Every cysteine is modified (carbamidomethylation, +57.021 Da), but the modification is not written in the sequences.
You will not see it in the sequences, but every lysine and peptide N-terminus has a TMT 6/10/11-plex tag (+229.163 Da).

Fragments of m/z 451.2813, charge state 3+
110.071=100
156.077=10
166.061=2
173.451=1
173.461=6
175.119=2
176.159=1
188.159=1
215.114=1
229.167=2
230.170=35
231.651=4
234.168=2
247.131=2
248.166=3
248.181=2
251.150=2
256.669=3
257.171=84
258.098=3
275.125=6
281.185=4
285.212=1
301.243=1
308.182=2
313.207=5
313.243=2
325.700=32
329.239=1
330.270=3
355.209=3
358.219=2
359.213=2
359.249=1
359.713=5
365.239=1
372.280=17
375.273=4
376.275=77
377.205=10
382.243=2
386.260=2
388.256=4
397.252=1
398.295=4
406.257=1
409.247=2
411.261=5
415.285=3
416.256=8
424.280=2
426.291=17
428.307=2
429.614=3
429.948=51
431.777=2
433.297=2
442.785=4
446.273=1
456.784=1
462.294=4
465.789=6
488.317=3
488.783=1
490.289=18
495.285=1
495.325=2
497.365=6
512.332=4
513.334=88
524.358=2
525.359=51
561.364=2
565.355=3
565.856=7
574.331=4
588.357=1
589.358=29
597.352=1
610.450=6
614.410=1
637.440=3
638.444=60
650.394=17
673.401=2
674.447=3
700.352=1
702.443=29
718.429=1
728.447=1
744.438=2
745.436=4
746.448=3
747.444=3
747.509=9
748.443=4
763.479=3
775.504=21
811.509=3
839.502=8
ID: M(ox)IVIHHK
ID confidence: 0.99
Other candidates: none
Formula: C56[13C]8H108N14[15N]2O13S
Calculated mass: 1350.8212 Da
Error: +0.7 ppm
Intensity explained: 78%
Cleavages seen: 6 of 6
Protein match: Semenogelin-2 (SEMG2, Q02383)
Position in protein: 125-131
Cleavage: one end was not made by the enzyme
Peaks accounted for: 376.275 (y1) | 513.334 (y2) | 257.171 (y2++) | 650.394 (y3) | 325.700 (y3++) | 763.479 (y4) | 382.243 (y4++) | 431.777 (y5++) | 488.317 (y6++) | 377.205 (b1) | 490.289 (b2) | 589.358 (b3) | 702.443 (b4) | 839.502 (b5) | 488.783 (b6++) | 359.249 (y1-NH3) | 495.325 (y2-H2O) | 746.448 (y4-NH3) | 426.291 (b2-CH4SO) | 525.359 (b3-CH4SO) | 638.444 (b4-CH4SO) | 775.504 (b5-CH4SO) | 462.294 (a2) | 561.364 (a3) | 674.447 (a4) | 811.509 (a5) | 429.948 (precursor-CH4SO+++) | 247.131 (internal HH-CO) | 251.150 (internal IH) | 275.125 (internal HH) | 110.071 (immonium H) | 230.170 (intact tag)

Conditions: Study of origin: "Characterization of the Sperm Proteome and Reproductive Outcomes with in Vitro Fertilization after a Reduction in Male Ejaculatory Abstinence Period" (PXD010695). The sample was sourced from Homo sapiens. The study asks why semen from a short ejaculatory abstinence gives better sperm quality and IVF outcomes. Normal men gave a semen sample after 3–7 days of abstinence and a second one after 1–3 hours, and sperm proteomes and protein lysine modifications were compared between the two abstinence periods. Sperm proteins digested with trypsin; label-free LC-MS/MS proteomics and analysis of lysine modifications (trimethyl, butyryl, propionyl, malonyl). Digestion: trypsin. The fragmentation method was HCD, and the measurements were made on Orbitrap Fusion.